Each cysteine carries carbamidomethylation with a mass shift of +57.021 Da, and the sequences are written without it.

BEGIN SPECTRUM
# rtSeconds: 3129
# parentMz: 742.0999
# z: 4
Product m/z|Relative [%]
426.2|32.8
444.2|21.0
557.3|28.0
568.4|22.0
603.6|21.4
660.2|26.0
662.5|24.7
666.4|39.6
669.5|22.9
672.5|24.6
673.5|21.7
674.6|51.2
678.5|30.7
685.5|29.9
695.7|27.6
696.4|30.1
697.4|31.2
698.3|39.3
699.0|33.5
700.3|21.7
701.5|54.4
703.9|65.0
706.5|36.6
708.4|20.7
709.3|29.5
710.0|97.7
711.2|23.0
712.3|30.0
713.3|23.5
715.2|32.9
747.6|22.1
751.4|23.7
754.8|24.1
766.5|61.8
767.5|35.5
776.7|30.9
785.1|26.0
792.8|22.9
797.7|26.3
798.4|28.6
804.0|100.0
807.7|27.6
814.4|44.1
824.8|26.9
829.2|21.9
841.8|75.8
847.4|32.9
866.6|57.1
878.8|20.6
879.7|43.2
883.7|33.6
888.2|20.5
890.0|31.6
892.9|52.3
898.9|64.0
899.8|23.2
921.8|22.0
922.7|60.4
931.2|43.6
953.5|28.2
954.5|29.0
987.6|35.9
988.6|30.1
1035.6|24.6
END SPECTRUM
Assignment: (fo)-EDGNILGHKLEYNYNSHNVYIMADK (55%)
Neutral mass: 2964.370 Da
Peak labels: 444.2 [b4+], 557.3 [b5+], 709.3 [b7-H2O+], 785.1 [y13++], 804.0 [y20+++], 866.6 [y14++], 879.7 [y22+++], 931.2 [y15++], 953.5 [y8+], 987.6 [y16++]

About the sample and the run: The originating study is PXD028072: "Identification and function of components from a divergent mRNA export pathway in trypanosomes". Sample species: Trypanosoma cruzi Dm28c. Recorded for this sample: strain: Dm28c; treatment: pull-down bait TcSub2. Enzyme used for proteolysis: trypsin. Spectrometer: LTQ Orbitrap XL ETD. Fragment masses are of low resolution, good to about 0.5 m/z.